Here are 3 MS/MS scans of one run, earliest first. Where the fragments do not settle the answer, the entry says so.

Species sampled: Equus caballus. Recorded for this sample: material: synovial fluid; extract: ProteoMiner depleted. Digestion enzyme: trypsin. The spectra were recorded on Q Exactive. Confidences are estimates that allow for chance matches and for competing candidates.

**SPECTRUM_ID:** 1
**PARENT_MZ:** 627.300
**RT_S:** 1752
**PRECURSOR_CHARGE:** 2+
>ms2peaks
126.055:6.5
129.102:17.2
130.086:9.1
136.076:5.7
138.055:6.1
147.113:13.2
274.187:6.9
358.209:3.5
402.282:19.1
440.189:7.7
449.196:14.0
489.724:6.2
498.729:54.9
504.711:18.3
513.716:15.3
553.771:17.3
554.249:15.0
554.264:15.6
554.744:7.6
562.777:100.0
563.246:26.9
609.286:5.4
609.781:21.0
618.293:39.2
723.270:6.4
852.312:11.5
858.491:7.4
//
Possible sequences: not identified

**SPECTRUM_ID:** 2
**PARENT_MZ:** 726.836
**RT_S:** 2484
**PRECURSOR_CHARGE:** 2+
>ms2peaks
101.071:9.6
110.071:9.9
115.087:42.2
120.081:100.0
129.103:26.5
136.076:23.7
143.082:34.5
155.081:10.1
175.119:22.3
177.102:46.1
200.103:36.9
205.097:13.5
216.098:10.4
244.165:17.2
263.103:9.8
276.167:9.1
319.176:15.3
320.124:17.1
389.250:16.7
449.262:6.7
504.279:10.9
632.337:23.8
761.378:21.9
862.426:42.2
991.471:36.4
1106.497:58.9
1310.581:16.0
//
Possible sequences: {"AAGFDETEQDLTR": "99%"}
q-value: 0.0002
Stretches of unproven order: none
Assigned peaks:
120.08: immonium F
1106.50: y9
177.10: internal GF-CO
115.09: a2
862.43: y7
200.10: b3
991.47: y8
143.08: b2
632.34: y5
175.12: y1
761.38: y6
320.12: internal GFD
389.25: y3
1310.58: y11
205.10: internal GF
504.28: y4
263.10: internal FD
101.07: immonium Q
276.17: y2

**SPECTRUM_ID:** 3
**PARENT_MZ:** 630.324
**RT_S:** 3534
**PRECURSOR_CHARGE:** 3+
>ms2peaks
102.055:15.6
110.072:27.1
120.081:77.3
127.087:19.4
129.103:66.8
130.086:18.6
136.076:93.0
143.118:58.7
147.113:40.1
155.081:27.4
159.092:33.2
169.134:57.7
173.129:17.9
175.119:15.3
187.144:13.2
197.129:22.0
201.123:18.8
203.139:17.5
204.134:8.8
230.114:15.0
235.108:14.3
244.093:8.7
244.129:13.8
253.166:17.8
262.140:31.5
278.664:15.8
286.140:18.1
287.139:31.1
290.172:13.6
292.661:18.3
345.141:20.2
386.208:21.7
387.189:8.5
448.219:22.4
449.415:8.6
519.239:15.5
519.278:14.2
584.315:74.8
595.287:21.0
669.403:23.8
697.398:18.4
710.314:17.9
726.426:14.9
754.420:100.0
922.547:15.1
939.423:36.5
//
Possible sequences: none found